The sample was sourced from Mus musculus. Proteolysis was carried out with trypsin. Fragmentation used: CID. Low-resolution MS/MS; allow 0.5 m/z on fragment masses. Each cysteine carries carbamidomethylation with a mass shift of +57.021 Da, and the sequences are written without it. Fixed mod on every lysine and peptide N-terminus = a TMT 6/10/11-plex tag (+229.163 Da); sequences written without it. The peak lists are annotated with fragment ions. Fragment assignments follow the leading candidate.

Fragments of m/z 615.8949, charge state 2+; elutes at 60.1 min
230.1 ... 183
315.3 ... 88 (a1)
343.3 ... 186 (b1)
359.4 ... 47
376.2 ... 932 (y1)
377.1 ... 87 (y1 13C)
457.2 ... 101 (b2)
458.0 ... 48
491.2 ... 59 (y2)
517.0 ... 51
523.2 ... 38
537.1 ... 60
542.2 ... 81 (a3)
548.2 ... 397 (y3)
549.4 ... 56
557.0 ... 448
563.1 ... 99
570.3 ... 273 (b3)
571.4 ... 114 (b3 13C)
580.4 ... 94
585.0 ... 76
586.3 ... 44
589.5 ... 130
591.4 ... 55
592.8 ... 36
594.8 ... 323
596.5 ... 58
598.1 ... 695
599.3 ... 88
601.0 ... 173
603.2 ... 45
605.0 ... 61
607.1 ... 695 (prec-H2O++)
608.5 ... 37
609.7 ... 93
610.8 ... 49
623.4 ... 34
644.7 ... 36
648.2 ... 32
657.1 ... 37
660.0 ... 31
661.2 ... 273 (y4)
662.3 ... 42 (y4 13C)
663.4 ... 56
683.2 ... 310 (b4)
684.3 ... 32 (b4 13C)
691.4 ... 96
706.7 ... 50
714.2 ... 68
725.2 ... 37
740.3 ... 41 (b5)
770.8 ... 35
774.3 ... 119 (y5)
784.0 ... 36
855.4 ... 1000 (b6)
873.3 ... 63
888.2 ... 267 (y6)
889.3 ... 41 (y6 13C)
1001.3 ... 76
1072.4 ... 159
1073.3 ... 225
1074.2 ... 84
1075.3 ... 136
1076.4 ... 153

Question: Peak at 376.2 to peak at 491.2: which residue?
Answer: The gap comes to 115.0. The residue that fits is aspartate (D), residue mass 115.0.

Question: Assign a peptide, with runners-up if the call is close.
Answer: LNLIGDK
Match confidence: 0.99

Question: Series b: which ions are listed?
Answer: b1, b2, b3, b4, b5 and b6.